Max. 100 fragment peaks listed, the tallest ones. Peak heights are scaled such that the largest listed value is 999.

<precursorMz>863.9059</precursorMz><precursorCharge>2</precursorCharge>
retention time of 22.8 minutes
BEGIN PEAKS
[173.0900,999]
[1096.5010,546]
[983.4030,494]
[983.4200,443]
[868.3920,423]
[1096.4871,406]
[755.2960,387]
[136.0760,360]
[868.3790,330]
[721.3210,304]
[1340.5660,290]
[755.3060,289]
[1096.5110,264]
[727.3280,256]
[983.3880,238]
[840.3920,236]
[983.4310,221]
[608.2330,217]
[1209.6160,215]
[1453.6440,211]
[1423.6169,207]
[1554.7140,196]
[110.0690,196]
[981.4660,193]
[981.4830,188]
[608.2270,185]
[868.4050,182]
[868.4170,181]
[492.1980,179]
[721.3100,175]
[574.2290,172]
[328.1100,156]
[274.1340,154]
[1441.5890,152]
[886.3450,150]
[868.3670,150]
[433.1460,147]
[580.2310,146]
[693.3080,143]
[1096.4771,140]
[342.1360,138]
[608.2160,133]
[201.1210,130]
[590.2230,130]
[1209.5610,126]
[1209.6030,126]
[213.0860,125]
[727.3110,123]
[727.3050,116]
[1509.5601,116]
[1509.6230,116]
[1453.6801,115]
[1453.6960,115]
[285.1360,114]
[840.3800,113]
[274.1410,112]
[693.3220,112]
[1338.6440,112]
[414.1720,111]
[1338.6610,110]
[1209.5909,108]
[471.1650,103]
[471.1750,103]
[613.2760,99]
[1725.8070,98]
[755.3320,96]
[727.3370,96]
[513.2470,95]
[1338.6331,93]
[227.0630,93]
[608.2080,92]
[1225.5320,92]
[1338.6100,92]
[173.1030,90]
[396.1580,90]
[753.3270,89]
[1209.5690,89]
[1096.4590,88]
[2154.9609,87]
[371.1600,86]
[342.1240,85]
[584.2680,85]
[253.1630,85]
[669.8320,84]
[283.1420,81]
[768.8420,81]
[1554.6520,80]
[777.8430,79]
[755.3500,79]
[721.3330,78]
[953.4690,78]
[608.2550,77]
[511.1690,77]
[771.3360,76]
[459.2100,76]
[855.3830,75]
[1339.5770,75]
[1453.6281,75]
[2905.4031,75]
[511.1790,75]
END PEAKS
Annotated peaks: 173.0900 is y2+, 274.1410 is y3+, 584.2680 is b5+, 721.3100 is b6+, 868.3790 is b7+, 981.4660 is b8+, 1096.5010 is b9+, 1209.5690 is b10+, 1338.6100 is b11+, 669.8320 is b11++, 1453.6440 is b12+, 727.3280 is b12++, 1554.7140 is b13+, 777.8430 is b13++, 371.1600 is y4-H2O+, 613.2760 is y6-H2O+, 768.8420 is b13-H2O++, 693.3220 is a6+, 840.3920 is a7+, 953.4690 is a8+, 855.3830 is prec-NH3++, 342.1240 is PDE internal, 414.1720 is EHF internal, 459.2100 is IEDT internal, 471.1750 is PDEE internal, 511.1790 is DEEH internal, 513.2470 is HFID internal, 608.2270 is PDEEH internal, 755.2960 is PDEEHF internal, 110.0690 is immonium H
First choice: IPDEEHFIDIEDTPG (very high)
Modifications: none
Bond coverage: 9 of 14
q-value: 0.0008
Protein: Exportin-2 (CSE1L, P55060)
Stretches of unproven order: I1-E5, P14-G15

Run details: organism=Homo sapiens. Protease: none. The experiment used TripleTOF 5600 as its mass spectrometer.